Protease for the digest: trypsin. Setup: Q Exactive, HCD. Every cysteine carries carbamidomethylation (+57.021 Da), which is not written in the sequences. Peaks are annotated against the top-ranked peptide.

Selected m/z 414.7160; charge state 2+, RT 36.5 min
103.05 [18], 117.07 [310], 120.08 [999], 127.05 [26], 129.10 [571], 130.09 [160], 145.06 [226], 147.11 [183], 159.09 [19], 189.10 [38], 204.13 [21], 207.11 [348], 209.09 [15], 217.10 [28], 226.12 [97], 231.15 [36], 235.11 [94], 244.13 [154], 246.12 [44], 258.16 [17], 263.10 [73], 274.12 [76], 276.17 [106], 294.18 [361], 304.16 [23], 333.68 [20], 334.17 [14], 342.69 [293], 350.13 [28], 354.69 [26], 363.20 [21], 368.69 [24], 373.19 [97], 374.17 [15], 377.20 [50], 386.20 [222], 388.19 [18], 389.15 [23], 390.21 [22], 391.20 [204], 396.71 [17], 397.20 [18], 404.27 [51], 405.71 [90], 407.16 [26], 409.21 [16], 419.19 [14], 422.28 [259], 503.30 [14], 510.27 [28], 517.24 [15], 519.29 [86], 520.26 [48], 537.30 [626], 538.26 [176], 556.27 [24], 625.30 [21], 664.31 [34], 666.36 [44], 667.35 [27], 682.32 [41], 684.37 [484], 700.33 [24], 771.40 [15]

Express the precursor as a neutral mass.
Neutral mass = 2 × (m/z − 1.00728) = 827.417 Da.

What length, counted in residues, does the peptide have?
Length: 7 residues.

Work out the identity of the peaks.
117.07 a2, 120.08 imm. F, 127.05 b2-H2O, 129.10 y1-H2O, 130.09 y1-NH3, 145.06 b2, 147.11 y1, 207.11 SF-CO internal, 217.10 SF-H2O internal, 235.11 SF internal, 244.13 DK internal, 263.10 FD internal, 274.12 b3-H2O, 276.17 y2-H2O, 294.18 y2, 333.68 y5-H2O++, 334.17 y5-NH3++, 342.69 y5++, 350.13 SFD internal, 377.20 y6-H2O++, 386.20 y6++, 389.15 b4-H2O, 391.20 FDK internal, 404.27 y3-H2O, 405.71 p-H2O++, 407.16 b4, 422.28 y3, 517.24 b5-H2O, 519.29 y4-H2O, 537.30 y4, 538.26 FDKF internal, 664.31 b6-H2O, 666.36 y5-H2O, 682.32 b6, 684.37 y5, 771.40 y6

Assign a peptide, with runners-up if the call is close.
GSFDKFK, very strong, 99%

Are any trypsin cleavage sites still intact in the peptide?
The count is 1, after K5.

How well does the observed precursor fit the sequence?
Since the calculated m/z is 414.7162, the error works out to -0.4 ppm.